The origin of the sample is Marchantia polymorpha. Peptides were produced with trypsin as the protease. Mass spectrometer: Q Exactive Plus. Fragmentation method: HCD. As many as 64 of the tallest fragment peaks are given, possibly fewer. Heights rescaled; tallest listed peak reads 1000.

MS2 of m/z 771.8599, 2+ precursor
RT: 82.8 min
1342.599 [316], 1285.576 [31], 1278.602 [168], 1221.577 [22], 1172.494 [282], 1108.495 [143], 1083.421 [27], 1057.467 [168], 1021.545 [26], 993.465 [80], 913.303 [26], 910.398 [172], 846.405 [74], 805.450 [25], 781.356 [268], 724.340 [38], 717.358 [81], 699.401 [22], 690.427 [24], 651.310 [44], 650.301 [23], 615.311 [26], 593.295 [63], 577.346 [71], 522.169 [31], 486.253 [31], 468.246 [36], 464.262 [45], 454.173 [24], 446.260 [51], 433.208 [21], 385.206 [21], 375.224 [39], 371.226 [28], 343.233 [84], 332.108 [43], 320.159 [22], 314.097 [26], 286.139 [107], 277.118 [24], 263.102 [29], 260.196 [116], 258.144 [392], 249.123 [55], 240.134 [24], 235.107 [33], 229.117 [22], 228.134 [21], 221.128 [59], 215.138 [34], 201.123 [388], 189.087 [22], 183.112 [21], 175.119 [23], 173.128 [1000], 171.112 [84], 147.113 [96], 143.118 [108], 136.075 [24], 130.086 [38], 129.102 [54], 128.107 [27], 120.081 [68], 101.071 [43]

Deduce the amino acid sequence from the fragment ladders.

The precursor at m/z 771.8599, charge 2+, has a neutral mass of 1541.705 Da.

In the y series, reading runs from the C-terminus and begins at water plus a proton (19.018):
y1 147.113: +128.095 = K
y2 260.196: +113.083 = L/I
y3 375.224: +115.028 = D
y4 446.260: +71.036 = A
y5 593.295: +147.035 = M(+15.99)
y6 724.340: +131.045 = M
y7 781.356: +57.016 = G
y8 910.398: +129.042 = E
y9 1057.467: +147.069 = F
y10 1172.494: +115.027 = D
y11 1285.576: +113.082 = L/I
y12 1342.599: +57.023 = G
Gap between the last y ion and the whole peptide (MH+): 200.11 = a mass that would fit L/I + S, or T + V

From a start of one proton (1.007), the b ions read from the N-terminal end:
b2 201.123: +200.116 = a mass that would fit L/I + S, or T + V
b3 258.144: +57.021 = G
b4 371.226: +113.082 = L/I
b5 486.253: +115.027 = D

So far the sequence reads [200.116 Da]GLDFEGMM[+15.9949]ADLK, with masses in place of the unread parts. Read L as L or I.

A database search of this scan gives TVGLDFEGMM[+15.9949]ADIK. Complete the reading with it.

200.116 Da is TV, whose residues add up to 200.116.
Its calculated mass is 1541.711 Da, and the precursor gives 1541.705.

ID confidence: fairly high, 95%
What each peak is:
| m/z | ion |
|---|---|
| 147.11 | y1 |
| 260.20 | y2 |
| 375.22 | y3 |
| 446.26 | y4 |
| 593.30 | y5 |
| 724.34 | y6 |
| 781.36 | y7 |
| 910.40 | y8 |
| 1057.47 | y9 |
| 1172.49 | y10 |
| 1285.58 | y11 |
| 1342.60 | y12 |
| 201.12 | b2 |
| 258.14 | b3 |
| 371.23 | b4 |
| 486.25 | b5 |
| 129.10 | y1-H2O |
| 130.09 | y1-NH3 |
| 717.36 | y7-CH4SO |
| 846.41 | y8-CH4SO |
| 993.47 | y9-CH4SO |
| 1108.50 | y10-CH4SO |
| 1221.58 | y11-CH4SO |
| 1278.60 | y12-CH4SO |
| 183.11 | b2-H2O |
| 240.13 | b3-H2O |
| 468.25 | b5-H2O |
| 615.31 | b6-H2O |
| 173.13 | a2 |
| 343.23 | a4 |
| 143.12 | internal GL-CO |
| 171.11 | internal GL |
| 229.12 | internal LD |
| 235.11 | internal DF-CO |
| 249.12 | internal FE-CO |
| 263.10 | internal DF |
| 277.12 | internal FE |
| 286.14 | internal GLD |
| 385.21 | internal VGLD |
| 433.21 | internal GLDF |
| 120.08 | imm(F) |